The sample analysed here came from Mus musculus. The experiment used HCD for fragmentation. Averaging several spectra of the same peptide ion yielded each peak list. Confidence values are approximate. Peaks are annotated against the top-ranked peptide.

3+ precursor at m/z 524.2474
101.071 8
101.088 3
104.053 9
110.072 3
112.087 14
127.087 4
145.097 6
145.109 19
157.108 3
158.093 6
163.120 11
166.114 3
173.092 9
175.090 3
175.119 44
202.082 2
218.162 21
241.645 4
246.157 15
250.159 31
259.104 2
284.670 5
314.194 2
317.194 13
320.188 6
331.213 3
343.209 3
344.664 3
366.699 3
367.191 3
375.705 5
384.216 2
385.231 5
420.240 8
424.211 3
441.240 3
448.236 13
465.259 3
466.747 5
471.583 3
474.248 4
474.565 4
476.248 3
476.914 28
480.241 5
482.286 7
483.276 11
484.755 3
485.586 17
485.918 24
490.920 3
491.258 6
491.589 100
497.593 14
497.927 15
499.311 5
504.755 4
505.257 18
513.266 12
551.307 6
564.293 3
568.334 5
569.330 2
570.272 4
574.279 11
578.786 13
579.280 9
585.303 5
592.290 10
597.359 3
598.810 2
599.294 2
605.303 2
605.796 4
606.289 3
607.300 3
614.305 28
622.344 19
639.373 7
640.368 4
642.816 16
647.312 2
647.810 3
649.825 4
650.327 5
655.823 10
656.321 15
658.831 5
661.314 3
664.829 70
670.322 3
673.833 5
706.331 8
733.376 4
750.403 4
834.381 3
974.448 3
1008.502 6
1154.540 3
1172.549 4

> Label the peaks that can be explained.
491.589: precursor-H3PO4+++, 175.119: y1, 250.159: y4++, 614.305: y12-H3PO4++, 218.162: a1, 145.109: tag ion, 505.257: b4, 246.157: b1, 112.087: immonium R-NH3, 317.194: b2, 448.236: b3, 578.786: y11-H3PO4++, 513.266: y10-H3PO4++, 574.279: b5-H2O, 592.290: b5, 579.280: y11-H3PO4++ isotope, 104.053: immonium M, 706.331: b6, 101.071: immonium Q, 420.240: a3, 482.286: y4-NH3, 639.373: y6-H3PO4, 320.188: y6-H3PO4++, 158.093: y1-NH3, 284.670: y5-H3PO4++, 568.334: y5-H3PO4, 385.231: y3-NH3, 499.311: y4, 650.327: b12-H3PO4++ isotope, 241.645: y4-NH3++, 649.825: b12-H3PO4++, 640.368: y6-H3PO4 isotope, 441.240: y8-H3PO4++, 166.114: y2++, 484.755: y9-H3PO4++, 157.108: y1-H2O, 564.293: a5, 974.448: b9-H3PO4, 384.216: y7-H3PO4++, 202.082: internal SN, 259.104: internal GSN, 569.330: y5-H3PO4 isotope, 314.194: y2-NH3

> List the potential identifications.
[iTRAQ4plex]-TAMGSNQAS[Phospho]PARR - 0.99

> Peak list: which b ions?
b1, b2, b3, b4, b5 and b6.

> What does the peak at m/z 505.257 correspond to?
m/z 505.257 is identified as b4, representing the first 4 residues (TAMG), charge 1+.